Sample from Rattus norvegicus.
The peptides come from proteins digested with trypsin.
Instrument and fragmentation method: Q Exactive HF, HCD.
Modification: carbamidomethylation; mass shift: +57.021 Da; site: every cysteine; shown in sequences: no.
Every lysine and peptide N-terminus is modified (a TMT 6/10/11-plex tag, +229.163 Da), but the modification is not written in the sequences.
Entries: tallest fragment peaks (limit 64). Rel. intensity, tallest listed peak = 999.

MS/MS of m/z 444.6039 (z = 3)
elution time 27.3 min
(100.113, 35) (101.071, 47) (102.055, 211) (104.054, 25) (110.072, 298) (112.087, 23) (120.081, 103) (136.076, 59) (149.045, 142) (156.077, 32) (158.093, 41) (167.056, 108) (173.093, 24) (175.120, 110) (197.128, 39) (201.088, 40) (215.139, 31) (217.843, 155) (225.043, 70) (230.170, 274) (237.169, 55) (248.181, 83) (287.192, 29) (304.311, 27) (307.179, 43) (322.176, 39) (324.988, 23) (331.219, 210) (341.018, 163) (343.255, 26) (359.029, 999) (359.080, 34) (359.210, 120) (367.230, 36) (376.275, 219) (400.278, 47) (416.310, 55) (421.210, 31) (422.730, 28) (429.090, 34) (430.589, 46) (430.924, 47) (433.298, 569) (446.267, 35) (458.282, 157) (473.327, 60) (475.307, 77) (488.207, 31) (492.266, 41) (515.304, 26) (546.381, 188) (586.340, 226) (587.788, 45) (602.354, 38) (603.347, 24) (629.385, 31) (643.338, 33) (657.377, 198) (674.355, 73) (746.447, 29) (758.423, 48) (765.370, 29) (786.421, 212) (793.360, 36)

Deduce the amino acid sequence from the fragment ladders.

Charge 3+ and m/z 444.6039 put the neutral mass of the precursor at 1330.790 Da.

y series, C-terminal residue first, counted from water plus a proton (19.018):
y1 376.275: +357.257 = K(+229.16)
y2 433.298: +57.023 = G
y3 546.381: +113.083 = L/I
End of the y ladder to MH+: 785.42 = an unresolved gap

b series read N-terminus first; origin at a proton (1.007):
b1 359.210: +358.203 = E with the terminal +229.16
b2 458.282: +99.072 = V
b3 586.340: +128.058 = Q
b4 657.377: +71.037 = A
b5 786.421: +129.044 = E
Subtracting water and the last b ion from MH+: 527.37 = an unresolved gap

We match the spectrum to EVQAEIGK, calculated mass 1330.786 Da. The masses do not tell L from I, so that choice is not read from the ladders.

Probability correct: 99%
Labelled peaks:
433.298,y2
230.170,cleaved tag
586.340,b3
376.275,y1
786.421,b5
102.055,immonium E
331.219,a1
657.377,b4
546.381,y3
458.282,b2
359.210,b1
758.423,a5
101.071,immonium Q
629.385,a4